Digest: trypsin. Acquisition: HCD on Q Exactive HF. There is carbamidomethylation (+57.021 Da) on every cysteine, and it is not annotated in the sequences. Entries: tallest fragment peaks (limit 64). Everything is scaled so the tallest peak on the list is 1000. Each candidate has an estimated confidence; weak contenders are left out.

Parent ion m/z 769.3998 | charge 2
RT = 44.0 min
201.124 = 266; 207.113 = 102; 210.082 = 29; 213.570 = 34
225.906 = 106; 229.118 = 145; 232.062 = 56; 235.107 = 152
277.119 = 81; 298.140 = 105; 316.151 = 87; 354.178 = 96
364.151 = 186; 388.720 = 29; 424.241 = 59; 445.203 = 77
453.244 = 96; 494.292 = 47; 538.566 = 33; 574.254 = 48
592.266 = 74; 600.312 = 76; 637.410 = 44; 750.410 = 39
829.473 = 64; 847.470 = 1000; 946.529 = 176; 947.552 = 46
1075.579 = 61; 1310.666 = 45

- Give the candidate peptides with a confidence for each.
  DISFEVPGAQVFTK (confident)

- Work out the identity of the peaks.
  494.292 (y4+), 750.410 (y7+), 847.470 (y8+), 424.241 (y8++), 946.529 (y9+), 1075.579 (y10+), 229.118 (b2+), 316.151 (b3+), 592.266 (b5+), 829.473 (y8-H2O+), 298.140 (b3-H2O+), 445.203 (b4-H2O+), 574.254 (b5-H2O+), 201.124 (a2+), 207.113 (int. SF-CO), 235.107 (int. SF), 277.119 (int. FE), 354.178 (int. PGAQ), 364.151 (int. SFE), 453.244 (int. PGAQV), 600.312 (int. PGAQVF)

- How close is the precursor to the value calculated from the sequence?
  That is an error of +1.7 ppm, since the calculated m/z is 769.3985.

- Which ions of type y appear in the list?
  y4, y7, y8, y9 and y10.